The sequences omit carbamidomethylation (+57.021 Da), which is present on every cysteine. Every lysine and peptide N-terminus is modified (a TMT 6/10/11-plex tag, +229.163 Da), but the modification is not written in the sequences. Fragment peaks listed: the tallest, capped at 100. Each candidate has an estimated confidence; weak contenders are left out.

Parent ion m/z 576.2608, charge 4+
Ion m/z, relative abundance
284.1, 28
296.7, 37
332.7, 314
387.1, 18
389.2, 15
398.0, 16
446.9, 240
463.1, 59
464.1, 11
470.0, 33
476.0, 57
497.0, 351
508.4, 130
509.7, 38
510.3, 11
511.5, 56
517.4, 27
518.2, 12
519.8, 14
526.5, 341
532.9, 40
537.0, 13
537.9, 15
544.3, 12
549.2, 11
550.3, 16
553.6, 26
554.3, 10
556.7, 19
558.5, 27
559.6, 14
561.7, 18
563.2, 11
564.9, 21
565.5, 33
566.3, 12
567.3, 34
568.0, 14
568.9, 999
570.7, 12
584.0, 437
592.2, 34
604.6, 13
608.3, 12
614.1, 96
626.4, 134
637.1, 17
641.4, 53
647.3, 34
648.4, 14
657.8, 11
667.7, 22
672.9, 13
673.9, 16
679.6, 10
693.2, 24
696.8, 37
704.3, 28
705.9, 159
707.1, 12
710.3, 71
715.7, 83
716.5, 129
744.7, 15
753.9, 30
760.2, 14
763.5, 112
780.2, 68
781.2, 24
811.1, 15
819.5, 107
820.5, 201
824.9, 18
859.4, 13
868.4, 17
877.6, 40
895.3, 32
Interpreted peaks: 568.9 b7(2+); 584.0 y9(2+); 526.5 y8(2+); 332.7 b3(2+); 446.9 b5(2+); 705.9 y11(2+); 626.4 b8(2+); 508.4 b10(3+); 763.5 y12(2+); 614.1 b13(3+); 463.1 y3; 641.4 y10(2+); 296.7 y4(2+); 647.3 b3-17; 592.2 y4; 895.3 y7; 693.2 y5; 648.4 b3-17 13C; 464.1 y3 13C
Suggested sequence: RYDIDEDDRDSTECQR (99%)
Modifications: only the fixed ones
Molecular formula: C88[13C]4H145N28[15N]O38S
Theoretical neutral mass: 2301.0131 Da
Error: +0.5 ppm
Matched intensity: 61%
Protein match: Box C/D snoRNA protein 1 (BCD1, P38772)
Protein positions: 112-127
Organism: Saccharomyces cerevisiae

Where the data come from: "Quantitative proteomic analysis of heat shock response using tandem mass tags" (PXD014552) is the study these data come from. Material from Saccharomyces cerevisiae was analysed. Conditions of this sample: run type: fraction series; method: TMT 2-plex, multinotch SPS-MS3, Orbitrap Fusion; fraction: fraction 5. Low-resolution MS/MS; allow 0.5 m/z on fragment masses.